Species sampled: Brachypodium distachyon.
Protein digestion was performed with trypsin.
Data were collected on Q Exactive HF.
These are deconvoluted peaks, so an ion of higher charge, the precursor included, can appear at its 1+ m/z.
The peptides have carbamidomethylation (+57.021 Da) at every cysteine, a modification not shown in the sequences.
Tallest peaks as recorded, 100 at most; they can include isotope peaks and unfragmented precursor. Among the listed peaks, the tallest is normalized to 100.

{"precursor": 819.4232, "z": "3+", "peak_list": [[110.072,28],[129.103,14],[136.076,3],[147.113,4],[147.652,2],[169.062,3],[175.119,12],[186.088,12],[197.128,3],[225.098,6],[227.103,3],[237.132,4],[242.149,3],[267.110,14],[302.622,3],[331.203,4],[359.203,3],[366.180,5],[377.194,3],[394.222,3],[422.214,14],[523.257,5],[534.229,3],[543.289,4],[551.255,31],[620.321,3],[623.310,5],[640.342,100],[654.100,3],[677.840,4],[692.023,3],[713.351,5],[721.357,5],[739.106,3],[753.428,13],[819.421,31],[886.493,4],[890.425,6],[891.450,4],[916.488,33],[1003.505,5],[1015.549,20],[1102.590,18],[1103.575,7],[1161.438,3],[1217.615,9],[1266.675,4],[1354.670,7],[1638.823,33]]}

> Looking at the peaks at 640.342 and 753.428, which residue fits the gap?
The match is leucine or isoleucine (L/I): gap 113.086, residue mass 113.084.

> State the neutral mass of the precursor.
2455.248 Da, i.e. (m/z − 1.00728) × 3.

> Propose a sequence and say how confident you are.
ANVHEPEILVDHSVYLPPSPSR - firm

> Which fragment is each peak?
175.119 (y1); 359.203 (y3); 543.289 (y5); 640.342 (y6); 753.428 (y7); 916.488 (y8); 1015.549 (y9); 620.321 (y11++); 186.088 (b2); 422.214 (b4); 551.255 (b5); 890.425 (b8); 1003.505 (b9); 1102.590 (b10); 1217.615 (b11); 1354.670 (b12); 677.840 (b12++); 721.357 (b13++); 623.310 (y6-NH3); 169.062 (b2-NH3); 534.229 (b5-NH3); 394.222 (a4); 819.421 (p+++); 225.098 (HS internal); 227.103 (EP internal); 237.132 (VH internal); 267.110 (HE internal); 110.072 (Imm-H); 136.076 (Imm-Y)